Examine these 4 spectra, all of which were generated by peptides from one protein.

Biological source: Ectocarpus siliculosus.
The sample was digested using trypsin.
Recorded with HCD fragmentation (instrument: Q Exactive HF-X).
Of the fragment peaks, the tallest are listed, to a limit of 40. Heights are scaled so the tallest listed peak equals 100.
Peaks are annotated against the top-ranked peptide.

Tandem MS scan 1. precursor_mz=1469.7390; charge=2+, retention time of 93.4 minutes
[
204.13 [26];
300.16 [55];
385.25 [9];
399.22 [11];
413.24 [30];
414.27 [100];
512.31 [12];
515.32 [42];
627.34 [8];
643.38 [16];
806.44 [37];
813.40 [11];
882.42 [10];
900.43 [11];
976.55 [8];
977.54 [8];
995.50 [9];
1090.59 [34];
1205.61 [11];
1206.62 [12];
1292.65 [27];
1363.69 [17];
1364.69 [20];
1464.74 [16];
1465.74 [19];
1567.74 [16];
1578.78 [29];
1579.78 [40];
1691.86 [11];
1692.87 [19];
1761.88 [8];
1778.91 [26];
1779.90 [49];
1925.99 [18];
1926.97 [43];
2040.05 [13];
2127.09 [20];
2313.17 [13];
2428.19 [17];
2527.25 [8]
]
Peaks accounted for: y2+ 204.13, b3+ 300.16, a4+ 385.25, b4+ 413.24, y4+ 414.27, b5+ 512.31, y5+ 515.32, b6+ 627.34, y6+ 643.38, y7+ 806.44, b8+ 813.40, b9-H2O+ 882.42, b9+ 900.43, y9+ 976.55, b10-H2O+ 995.50, y11+ 1090.59, y12+ 1205.61, y12+ isotope 1206.62, y13+ 1292.65, y14+ 1363.69, y14+ isotope 1364.69, y15+ 1464.74, y15+ isotope 1465.74, y16+ 1578.78, y16+ isotope 1579.78, y17+ 1691.86, y17+ isotope 1692.87, y18-NH3+ 1761.88, y18+ 1778.91, y18+ isotope 1779.90
Hits:
1) GEIIVDGESLFSLNTASDGGGIYQTPIGK: high

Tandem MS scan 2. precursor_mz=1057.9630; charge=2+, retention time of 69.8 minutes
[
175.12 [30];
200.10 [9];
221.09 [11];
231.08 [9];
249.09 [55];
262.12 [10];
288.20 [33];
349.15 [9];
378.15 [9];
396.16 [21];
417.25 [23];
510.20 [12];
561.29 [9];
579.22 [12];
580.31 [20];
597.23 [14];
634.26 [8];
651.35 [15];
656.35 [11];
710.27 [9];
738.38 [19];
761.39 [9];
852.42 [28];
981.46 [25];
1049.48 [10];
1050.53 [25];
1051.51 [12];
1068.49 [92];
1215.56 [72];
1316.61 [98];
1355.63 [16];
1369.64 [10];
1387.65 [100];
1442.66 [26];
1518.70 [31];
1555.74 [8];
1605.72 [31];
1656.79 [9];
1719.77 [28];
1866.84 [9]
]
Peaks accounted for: y1+ 175.12, a2+ 221.09, b2-H2O+ 231.08, b2+ 249.09, int. FN 262.12, y2+ 288.20, int. FNS 349.15, b3-H2O+ 378.15, b3+ 396.16, y3+ 417.25, b4+ 510.20, b5-H2O+ 579.22, y4+ 580.31, b5+ 597.23, y5+ 651.35, b6-H2O+ 710.27, y6+ 738.38, y7+ 852.42, y8+ 981.46, y9+ 1068.49, y10+ 1215.56, y11+ 1316.61, y12-H2O+ 1369.64, y12+ 1387.65, y13+ 1518.70, y14+ 1605.72, y15+ 1719.77, y16+ 1866.84
Hits:
1) M(ox)TFNSMATFSENSAYELR: high

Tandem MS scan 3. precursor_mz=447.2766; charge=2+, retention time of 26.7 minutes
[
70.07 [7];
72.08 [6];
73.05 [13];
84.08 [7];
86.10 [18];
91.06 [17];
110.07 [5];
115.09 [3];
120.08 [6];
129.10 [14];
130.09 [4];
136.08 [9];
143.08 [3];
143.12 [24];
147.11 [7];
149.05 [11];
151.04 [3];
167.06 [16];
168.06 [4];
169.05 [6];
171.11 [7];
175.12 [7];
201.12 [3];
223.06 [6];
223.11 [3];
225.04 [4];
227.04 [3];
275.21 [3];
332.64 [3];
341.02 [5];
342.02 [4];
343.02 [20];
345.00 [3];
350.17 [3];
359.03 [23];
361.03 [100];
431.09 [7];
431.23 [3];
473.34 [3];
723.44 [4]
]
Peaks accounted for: imm V 72.08, imm K-NH3 84.08, imm L/I 86.10, y1-H2O+ 129.10, y1-NH3+ 130.09, imm Y 136.08, a2+ 143.12, y1+ 147.11, b2+ 171.11, y2+ 275.21, int. SYV 350.17, y4+ 473.34, y6+ 723.44
Hits:
1) GLSYVVKK: high

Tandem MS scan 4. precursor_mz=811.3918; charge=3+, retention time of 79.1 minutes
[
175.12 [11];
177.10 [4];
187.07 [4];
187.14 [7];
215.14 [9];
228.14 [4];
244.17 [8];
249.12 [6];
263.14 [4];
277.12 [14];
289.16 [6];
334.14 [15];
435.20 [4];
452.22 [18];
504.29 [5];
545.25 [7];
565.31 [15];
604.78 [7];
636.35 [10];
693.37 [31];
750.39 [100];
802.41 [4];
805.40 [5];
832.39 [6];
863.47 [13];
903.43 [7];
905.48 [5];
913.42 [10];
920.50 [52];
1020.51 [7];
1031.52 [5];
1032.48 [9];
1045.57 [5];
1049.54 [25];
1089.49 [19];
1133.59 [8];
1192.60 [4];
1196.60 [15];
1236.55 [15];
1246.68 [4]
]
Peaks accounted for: y1+ 175.12, int. EG 187.07, a2+ 187.14, b2+ 215.14, int. GLG 228.14, int. FE-CO 249.12, int. FE 277.12, y2+ 289.16, int. EGF 334.14, y3-NH3+ 435.20, y3+ 452.22, b10++ 545.25, y4+ 565.31, y5+ 636.35, y6+ 693.37, y7+ 750.39, b7+ 832.39, y8+ 863.47, y9+ 920.50, y10-H2O+ 1031.52, y10+ 1049.54, b10+ 1089.49, y11+ 1196.60, b11+ 1236.55
Hits:
1) LTMKDNEAEGFFEGLGGAIYNR: high

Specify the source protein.
Asn/thr-rich large protein family protein (Esi_0024_0055, D8LJ44).

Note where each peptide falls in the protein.
GLSYVVKK (146-153), LTMKDNEAEGFFEGLGGAIYNR (204-225), GEIIVDGESLFSLNTASDGGGIYQTPIGK (226-254), MTFNSMATFSENSAYELR (255-272).

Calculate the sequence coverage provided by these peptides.
Coverage = 77/381 residues = 20%.